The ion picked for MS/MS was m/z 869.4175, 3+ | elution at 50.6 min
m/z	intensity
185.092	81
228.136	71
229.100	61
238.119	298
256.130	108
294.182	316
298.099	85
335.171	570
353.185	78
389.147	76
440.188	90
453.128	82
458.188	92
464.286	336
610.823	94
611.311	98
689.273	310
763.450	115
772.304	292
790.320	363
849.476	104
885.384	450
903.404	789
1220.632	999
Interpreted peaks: 185.092 -> internal PS, 229.100 -> internal MP, 238.119 -> internal PGT-H2O, 256.130 -> internal PGT, 294.182 -> y2, 298.099 -> internal C[+57.0215]H, 353.185 -> internal PPGT, 389.147 -> b3, 458.188 -> internal PSASD, 464.286 -> y4, 610.823 -> y11 2+, 689.273 -> b5, 763.450 -> y6, 772.304 -> b6-H2O, 790.320 -> b6, 903.404 -> b7, 1220.632 -> y11
Likeliest peptide: VEC[+57.0215]HYTLPPGTMPSASDWIGIFK (prob. 0.90)
Modified residues: carbamidomethylation on C3
Precursor mass error: -1.5 ppm
Intensity explained: 75%
Bond coverage: 8 of 22
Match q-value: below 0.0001
Protein's organism: Homo sapiens
Order not fixed by the main ion series: V1-C3, H4-Y5, P8-M12, P13-D17, W18-I19, G20-I21, F22-K23

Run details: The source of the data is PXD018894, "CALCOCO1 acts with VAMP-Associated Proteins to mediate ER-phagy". Sample organism: Homo sapiens. The sample: strain: Flp-In T-REx HEK293; material: cell lysate; genotype: stable expression of EGFP-CALCOCO1; treatment: bait: EGFP-CALCOCO1; extract: GFP immunoprecipitate. The proteins had been digested by trypsin. How were the spectra acquired? On Q Exactive, using HCD.